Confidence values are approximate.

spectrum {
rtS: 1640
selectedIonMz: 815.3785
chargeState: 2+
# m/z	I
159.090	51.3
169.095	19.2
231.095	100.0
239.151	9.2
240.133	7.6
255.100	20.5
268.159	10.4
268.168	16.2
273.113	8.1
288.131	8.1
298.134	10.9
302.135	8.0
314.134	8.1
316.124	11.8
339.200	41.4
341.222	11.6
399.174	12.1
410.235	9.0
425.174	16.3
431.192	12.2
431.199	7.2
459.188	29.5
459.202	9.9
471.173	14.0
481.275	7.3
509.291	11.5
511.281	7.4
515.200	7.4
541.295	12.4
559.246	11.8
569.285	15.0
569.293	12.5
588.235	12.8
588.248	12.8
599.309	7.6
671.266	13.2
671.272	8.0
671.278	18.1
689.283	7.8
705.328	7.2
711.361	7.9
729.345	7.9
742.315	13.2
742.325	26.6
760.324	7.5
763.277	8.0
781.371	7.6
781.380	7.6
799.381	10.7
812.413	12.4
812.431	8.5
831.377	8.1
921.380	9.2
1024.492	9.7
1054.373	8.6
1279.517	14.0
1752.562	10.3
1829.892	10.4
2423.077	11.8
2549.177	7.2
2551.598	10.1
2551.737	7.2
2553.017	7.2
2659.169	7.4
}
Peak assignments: 231.095 [y2 +PD] | 799.381 [y8] | 273.113 [b2 +(+42.01)-TE] | 459.188 [b3 +W] | 588.235 [b4 +E] | 689.283 [b5 +T] | 760.324 [b6 +A] | 831.377 [b7 +A] | 314.134 [y3-18] | 781.371 [y8-18] | 1024.492 [y11-18] | 255.100 [b2-18] | 671.266 [b5-18] | 742.315 [b6-18] | 431.192 [a3] | 240.133 [int(AAP)] | 268.168 [int(PAV)] | 302.135 [int(ETA)] | 339.200 [int(APAV)] | 569.293 [int(PAVAET)] | 159.090 [imm(W)]
Peptide call: (+42.01)-TEWETAAPAVAETPD
P(correct): 99%
Elemental formula: C71H104N16O28 | Mass error: +13.4 ppm | Intensity explained: 47% | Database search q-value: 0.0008 | Species: Homo sapiens | Precursor neutral mass: 1628.742 Da | Order not fixed by the main ion series: T1-E2, P8-T13, P14-D15

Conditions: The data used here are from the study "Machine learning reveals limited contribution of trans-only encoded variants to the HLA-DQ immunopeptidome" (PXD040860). Sampled organism(s): Homo sapiens. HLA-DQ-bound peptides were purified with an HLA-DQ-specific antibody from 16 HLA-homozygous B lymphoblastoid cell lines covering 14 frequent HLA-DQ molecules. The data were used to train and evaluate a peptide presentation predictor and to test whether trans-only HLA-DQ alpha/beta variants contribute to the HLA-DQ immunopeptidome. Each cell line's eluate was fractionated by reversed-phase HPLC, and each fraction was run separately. Conditions of this sample: run type: fraction series; strain: IHW09061; material: HLA-homozygous B lymphoblastoid cells; medium: RPMI with 15% fetal bovine serum and sodium pyruvate; extract: HLA-DQ-bound peptides (SPVL3 antibody affinity eluate); fraction: RP-HPLC fraction 22. Take into account that no protease digestion was applied to these peptides. Measurements were performed with TripleTOF 5600 as the instrument.